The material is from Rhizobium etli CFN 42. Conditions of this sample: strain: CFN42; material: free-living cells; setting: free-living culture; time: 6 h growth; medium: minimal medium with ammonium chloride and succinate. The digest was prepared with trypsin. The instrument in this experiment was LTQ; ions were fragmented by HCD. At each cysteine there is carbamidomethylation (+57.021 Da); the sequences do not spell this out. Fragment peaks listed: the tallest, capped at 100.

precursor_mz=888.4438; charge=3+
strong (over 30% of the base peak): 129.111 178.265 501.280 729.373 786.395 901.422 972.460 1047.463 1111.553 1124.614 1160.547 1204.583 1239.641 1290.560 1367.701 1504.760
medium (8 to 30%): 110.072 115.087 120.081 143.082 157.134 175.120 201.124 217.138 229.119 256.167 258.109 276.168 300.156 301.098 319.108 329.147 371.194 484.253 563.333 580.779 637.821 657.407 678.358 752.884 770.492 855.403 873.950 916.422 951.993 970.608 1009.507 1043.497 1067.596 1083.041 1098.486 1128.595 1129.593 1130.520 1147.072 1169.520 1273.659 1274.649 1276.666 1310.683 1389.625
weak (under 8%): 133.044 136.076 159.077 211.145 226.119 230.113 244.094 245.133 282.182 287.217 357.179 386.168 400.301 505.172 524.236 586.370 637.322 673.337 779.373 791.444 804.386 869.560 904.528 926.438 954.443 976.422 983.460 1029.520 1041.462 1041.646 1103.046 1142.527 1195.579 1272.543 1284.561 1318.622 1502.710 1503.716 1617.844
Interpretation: AAIDAGFDGVEIHGAN[Deamidated]GYLIDQFIR
Reliability: weak, 50%
Alternatives: AAIDAGFDGVEIHGAN[Deamidated]GYLLDQFIR, weak, 50%
Observed mass: 2662.310 Da
Explained peaks (best match): y1 (175.120); y4 (563.333); y5 (678.358); y6 (791.444); y7 (904.528); y8 (1067.596); y9 (1124.614); y10 (1239.641); y11 (1310.683); y12 (1367.701); y13 (1504.760); y13++ (752.884); y14 (1617.844); y15++ (873.950); y17++ (951.993); y18++ (1009.507); y19++ (1083.041); y20++ (1111.553); y21++ (1147.072); y22++ (1204.583); b2 (143.082); b3 (256.167); b4 (371.194); y20-NH3++ (1103.046); y22-H2O++ (1195.579); a2 (115.087); internal DAG (244.094); internal AID (300.156); internal IDQ (357.179); Imm-H (110.072); Imm-F (120.081); Imm-Y (136.076)